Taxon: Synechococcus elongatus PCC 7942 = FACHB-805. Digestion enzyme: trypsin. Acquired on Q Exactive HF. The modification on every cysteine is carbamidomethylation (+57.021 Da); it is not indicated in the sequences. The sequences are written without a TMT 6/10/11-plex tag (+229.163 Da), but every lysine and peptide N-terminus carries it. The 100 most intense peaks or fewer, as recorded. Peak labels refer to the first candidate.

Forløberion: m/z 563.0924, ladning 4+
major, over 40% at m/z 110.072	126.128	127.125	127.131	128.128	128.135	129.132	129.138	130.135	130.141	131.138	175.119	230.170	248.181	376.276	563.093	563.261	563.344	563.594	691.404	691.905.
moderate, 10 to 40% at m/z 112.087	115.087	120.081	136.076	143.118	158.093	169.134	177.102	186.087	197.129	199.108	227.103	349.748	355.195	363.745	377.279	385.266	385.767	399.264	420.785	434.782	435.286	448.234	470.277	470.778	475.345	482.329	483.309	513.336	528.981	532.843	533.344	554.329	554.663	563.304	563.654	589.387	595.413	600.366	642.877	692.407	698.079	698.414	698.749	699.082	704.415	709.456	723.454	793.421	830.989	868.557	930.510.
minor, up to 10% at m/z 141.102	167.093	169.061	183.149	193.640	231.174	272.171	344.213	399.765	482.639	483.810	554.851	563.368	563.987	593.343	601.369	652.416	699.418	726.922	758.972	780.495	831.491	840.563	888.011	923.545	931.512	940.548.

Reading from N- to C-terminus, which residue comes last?
It is lysine (K).

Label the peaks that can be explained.
376.276 is y1, 475.345 is y2, 589.387 is y3, 704.415 is y4, 930.510 is y6, 593.343 is y8(2+), 642.877 is y9(2+), 691.404 is y10(2+), 726.922 is y11(2+), 193.640 is b1(2+), 363.745 is b4(2+), 399.264 is b5(2+), 868.557 is b6, 434.782 is b6(2+), 483.309 is b7(2+), 532.843 is b8(2+), 830.989 is b13(2+), 554.329 is b13(3+), 888.011 is b14(2+), 923.545 is y15-H2O(2+), 482.329 is b2-NH3, 595.413 is b3-NH3, 709.456 is b4-NH3, 780.495 is b5-NH3, 840.563 is a6, 563.093 is prec(4+), 112.087 is imm(R-NH3), 230.170 is intact tag, 126.128 is reporter ion, 127.125 is reporter ion, 127.131 is reporter ion, 128.128 is reporter ion, 128.135 is reporter ion, 129.132 is reporter ion, 129.138 is reporter ion, 130.135 is reporter ion, 130.141 is reporter ion, 131.138 is reporter ion, 231.174 is intact tag isotope, 377.279 is y1 isotope, 399.765 is b5(2+) isotope, 435.286 is b6(2+) isotope, 483.810 is b7(2+) isotope, 533.344 is b8(2+) isotope, 554.663 is b13(3+) isotope, 563.344 is prec(4+) isotope, 563.594 is prec(4+) 2nd isotope, 691.905 is y10(2+) isotope, 692.407 is y10(2+) 2nd isotope, 831.491 is b13(2+) isotope, 931.512 is y6 isotope

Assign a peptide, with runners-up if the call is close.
{"RILNAAPVVRPEDNVK": "secure"}

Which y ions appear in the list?
y1, y2, y3, y4, y6, y8, y9, y10 and y11.